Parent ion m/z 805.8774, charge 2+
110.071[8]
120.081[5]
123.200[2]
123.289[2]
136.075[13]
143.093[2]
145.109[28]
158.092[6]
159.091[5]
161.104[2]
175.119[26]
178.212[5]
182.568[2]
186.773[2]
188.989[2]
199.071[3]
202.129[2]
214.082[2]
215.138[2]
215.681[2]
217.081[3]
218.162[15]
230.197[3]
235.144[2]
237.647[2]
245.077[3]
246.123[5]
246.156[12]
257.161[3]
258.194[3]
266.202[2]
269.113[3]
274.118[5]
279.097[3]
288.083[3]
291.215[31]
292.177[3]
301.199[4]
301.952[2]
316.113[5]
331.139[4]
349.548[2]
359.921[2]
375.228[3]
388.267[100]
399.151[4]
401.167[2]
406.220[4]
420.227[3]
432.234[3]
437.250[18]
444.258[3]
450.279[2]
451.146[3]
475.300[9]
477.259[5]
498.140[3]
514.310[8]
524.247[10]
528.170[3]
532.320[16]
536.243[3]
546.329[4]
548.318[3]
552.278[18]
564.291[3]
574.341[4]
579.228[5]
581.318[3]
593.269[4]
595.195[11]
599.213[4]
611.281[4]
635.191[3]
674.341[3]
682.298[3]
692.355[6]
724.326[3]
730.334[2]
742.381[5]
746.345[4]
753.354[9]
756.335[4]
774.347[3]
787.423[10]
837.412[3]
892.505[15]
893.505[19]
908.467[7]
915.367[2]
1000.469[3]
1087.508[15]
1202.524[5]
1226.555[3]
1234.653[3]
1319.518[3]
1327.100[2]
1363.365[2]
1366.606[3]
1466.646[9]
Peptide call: [+144.1021]-TYDSYLGDDYVR
Reliability: 0.99
Precursor error: +1.3 ppm
Bond coverage: 9 of 11
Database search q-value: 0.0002
Protein match: Serotransferrin (TF, Q29443)
Protein positions: 671-682
Taxon: Bos taurus
Peaks accounted for:
* 175.119 = y1
* 437.250 = y3
* 552.278 = y4
* 724.326 = y6
* 837.412 = y7
* 1000.469 = y8
* 1087.508 = y9
* 1202.524 = y10
* 246.156 = b1
* 524.247 = b3
* 611.281 = b4
* 774.347 = b5
* 158.092 = y1-17
* 257.161 = y2-17
* 420.227 = y3-17
* 593.269 = b4-18
* 756.335 = b5-18
* 218.162 = a1
* 746.345 = a5
* 288.083 = internal GDD
* 401.167 = internal LGDD
* 451.146 = internal GDDY
* 136.075 = immonium Y
* 145.109 = whole tag

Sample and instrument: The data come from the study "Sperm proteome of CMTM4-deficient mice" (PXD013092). Source species: Mus musculus. Cmtm4 knockout mice made by CRISPR-Cas9 show male infertility. Sperm proteins from pooled knockout and wild-type mice were compared by iTRAQ-labelled quantitative proteomics. Sample conditions: material: sperm; itraq mix: Cmtm4 knockout and wild type. Enzyme: trypsin. Spectra were acquired on Q Exactive.